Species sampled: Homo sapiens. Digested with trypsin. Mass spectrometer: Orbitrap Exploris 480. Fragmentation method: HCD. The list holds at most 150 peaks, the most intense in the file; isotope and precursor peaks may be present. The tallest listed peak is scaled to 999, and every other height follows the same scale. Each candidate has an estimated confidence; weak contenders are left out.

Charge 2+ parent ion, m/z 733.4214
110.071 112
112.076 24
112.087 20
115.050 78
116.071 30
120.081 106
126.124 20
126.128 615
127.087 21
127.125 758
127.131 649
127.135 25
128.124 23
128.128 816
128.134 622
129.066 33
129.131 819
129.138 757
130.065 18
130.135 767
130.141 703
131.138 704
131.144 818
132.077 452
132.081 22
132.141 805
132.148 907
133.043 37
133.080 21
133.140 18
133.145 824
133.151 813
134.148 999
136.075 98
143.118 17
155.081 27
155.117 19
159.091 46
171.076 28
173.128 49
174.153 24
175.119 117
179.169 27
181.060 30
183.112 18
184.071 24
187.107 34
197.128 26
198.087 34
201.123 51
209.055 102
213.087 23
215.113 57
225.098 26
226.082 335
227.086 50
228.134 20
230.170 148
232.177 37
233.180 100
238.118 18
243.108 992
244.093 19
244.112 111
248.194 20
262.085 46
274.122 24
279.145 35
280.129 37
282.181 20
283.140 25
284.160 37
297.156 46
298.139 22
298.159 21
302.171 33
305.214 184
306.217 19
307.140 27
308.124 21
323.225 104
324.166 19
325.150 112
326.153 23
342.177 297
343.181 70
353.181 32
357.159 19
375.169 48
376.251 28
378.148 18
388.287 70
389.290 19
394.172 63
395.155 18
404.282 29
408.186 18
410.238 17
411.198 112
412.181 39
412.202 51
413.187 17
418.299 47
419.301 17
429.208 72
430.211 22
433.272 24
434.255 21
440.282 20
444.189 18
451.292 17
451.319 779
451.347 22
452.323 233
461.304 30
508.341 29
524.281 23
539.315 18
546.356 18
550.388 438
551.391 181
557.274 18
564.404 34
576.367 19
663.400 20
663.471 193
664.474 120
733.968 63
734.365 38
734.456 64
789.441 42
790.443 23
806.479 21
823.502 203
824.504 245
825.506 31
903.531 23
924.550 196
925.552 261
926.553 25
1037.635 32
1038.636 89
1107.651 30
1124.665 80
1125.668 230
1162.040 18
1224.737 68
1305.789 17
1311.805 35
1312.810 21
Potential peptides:
  NQVSLTC(cam)LVK(tmtpro) (high, 99%)
PTMs: carbamidomethylation on C7 and a TMTpro tag on K10; Molecular formula: C57[13C]7H113N15[15N]2O19S; Error: -0.8 ppm; Explained intensity: 81%; Precursor neutral mass: 1464.828 Da
Ions assigned: y_1 +K(tmtpro) at 451.319; y_2 +V at 550.388; y_3 +L at 663.471; y_4 +C(cam) at 823.502; y_5 +T at 924.550; y_6 +L at 1037.635; y_7 +S at 1124.665; b_2 +NQ at 243.108; b_3 +V at 342.177; b_4 +S at 429.208; y_4-NH3 at 806.479; b_2-H2O at 225.098; b_2-NH3 at 226.082; b_3-H2O at 324.166; b_3-NH3 at 325.150; b_4-H2O at 411.198; b_4-NH3 at 412.181; b_5-H2O at 524.281; a_2 at 215.113; int SL-CO at 173.128; int SL-H2O at 183.112; int VS at 187.107; int SL at 201.123; int QV at 228.134; int TC(cam) at 262.085; int C(cam)L at 274.122; int SLT-H2O at 284.160; int SLT at 302.171; int LTC(cam)-H2O at 357.159; int LTC(cam) at 375.169; C(cam) immonium at 133.043; intact tag at 305.214; tag reporter at 126.124; tag reporter at 126.128; tag reporter at 127.125; tag reporter at 127.131; tag reporter at 127.135; tag reporter at 128.124; tag reporter at 128.128; tag reporter at 128.134; tag reporter at 129.131; tag reporter at 129.138; tag reporter at 130.135; tag reporter at 130.141; tag reporter at 131.138; tag reporter at 131.144; tag reporter at 132.141; tag reporter at 132.148; tag reporter at 133.140; tag reporter at 133.145; tag reporter at 133.151; tag reporter at 134.148; b_2-NH3 iso1 at 227.086; b_2 iso1 at 244.112; intact tag iso1 at 306.217; b_3-NH3 iso1 at 326.153; b_3 iso1 at 343.181; b_4-H2O iso1 at 412.202; b_4-NH3 iso1 at 413.187; b_4 iso1 at 430.211; y_1 iso1 at 452.323; y_2 iso1 at 551.391; y_3 iso1 at 664.474